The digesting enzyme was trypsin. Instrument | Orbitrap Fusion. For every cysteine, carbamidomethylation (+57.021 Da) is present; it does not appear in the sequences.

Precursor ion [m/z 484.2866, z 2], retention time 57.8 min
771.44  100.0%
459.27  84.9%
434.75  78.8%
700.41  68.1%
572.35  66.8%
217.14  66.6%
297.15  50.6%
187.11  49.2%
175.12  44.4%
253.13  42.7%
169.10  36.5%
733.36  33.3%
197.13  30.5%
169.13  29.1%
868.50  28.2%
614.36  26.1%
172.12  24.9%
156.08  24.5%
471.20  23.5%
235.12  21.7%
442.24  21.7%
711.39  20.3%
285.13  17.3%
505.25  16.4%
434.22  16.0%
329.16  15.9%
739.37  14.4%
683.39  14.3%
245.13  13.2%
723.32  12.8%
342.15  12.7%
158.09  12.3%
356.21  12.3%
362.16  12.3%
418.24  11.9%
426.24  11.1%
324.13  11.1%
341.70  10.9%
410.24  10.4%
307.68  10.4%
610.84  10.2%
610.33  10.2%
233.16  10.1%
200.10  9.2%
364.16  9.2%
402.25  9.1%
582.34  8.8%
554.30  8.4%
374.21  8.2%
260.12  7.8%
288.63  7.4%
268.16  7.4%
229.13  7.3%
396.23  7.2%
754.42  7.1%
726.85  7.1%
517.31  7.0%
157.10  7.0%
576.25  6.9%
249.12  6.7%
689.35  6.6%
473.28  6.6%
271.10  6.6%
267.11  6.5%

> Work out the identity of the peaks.
175.12 [y1]; 402.25 [y4]; 459.27 [y5]; 572.35 [y6]; 700.41 [y7]; 771.44 [y8]; 868.50 [y9]; 434.75 [y9(2+)]; 197.13 [b2]; 268.16 [b3]; 396.23 [b4]; 158.09 [y1-NH3]; 442.24 [y5-NH3]; 683.39 [y7-NH3]; 754.42 [y8-NH3]; 426.24 [y9-NH3(2+)]; 169.13 [a2]; 169.10 [PA internal]; 200.10 [AQ internal]; 297.15 [PAQ internal]; 410.24 [PAQL internal]

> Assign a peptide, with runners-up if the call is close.
VPAQLGGGIR (secure)
Probably co-isolated: RGDLPAEPPVTAAR [z=3] - 329.16 [b3]; 418.24 [y4]; 517.31 [y5]; 610.33 [b6]; 614.36 [y6]; 739.37 [b7]